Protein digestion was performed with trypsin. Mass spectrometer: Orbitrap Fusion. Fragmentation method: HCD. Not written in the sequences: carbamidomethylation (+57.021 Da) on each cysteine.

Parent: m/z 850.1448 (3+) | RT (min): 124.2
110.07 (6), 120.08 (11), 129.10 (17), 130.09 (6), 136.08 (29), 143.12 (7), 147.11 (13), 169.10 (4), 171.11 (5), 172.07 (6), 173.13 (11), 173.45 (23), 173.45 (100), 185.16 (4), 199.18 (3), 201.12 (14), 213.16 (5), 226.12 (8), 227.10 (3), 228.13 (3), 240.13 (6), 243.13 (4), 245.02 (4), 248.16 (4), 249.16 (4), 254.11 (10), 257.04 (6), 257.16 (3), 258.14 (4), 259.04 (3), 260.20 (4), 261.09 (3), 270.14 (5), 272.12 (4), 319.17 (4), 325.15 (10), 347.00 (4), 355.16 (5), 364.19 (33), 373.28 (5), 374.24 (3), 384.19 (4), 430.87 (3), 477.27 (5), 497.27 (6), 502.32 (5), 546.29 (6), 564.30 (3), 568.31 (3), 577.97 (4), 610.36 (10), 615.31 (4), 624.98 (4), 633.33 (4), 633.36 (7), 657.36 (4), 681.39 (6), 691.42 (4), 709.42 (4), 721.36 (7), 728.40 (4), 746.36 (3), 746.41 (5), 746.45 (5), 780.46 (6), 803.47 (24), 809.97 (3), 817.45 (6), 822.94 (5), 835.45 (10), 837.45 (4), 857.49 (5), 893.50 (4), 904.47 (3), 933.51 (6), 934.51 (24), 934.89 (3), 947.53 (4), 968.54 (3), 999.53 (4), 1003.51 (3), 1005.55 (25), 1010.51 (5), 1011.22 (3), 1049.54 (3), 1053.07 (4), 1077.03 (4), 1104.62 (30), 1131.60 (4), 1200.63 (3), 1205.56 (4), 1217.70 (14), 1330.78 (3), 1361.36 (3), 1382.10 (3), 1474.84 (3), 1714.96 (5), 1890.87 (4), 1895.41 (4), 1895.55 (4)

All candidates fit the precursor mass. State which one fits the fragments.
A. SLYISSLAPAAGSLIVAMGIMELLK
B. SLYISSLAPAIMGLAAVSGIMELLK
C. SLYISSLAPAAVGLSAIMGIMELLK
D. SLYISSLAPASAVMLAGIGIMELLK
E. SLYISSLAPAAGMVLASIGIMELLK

A (SLYISSLAPAAGSLIVAMGIMELLK).

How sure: 0.99
Matched peaks:
- y1-H2O, 129.10
- y1-NH3, 130.09
- Imm-Y, 136.08
- internal-VA-CO, 143.12
- y1, 147.11
- internal-AP, 169.10
- internal-VA, 171.11
- a2, 173.13
- internal-IV-CO, 185.16
- b2, 201.12
- internal-IV, 213.16
- internal-APA, 240.13
- internal-EL, 243.13
- internal-GSL, 258.14
- y2, 260.20
- internal-ME, 261.09
- b3, 364.19
- y3, 373.28
- internal-PAAGS, 384.19
- b4, 477.27
- internal-PAAGSL, 497.27
- y4, 502.32
- b5-H2O, 546.29
- b5, 564.30
- b6-H2O, 633.33
- y5, 633.36
- b7-H2O, 746.41
- y6, 746.45
- y7, 803.47
- b8-H2O, 817.45
- b8, 835.45
- y17^2, 857.49
- y8, 934.51
- y9, 1005.55
- y10, 1104.62
- b12, 1131.60
- b13-H2O, 1200.63
- y11, 1217.70
- y12, 1330.78
- y14, 1474.84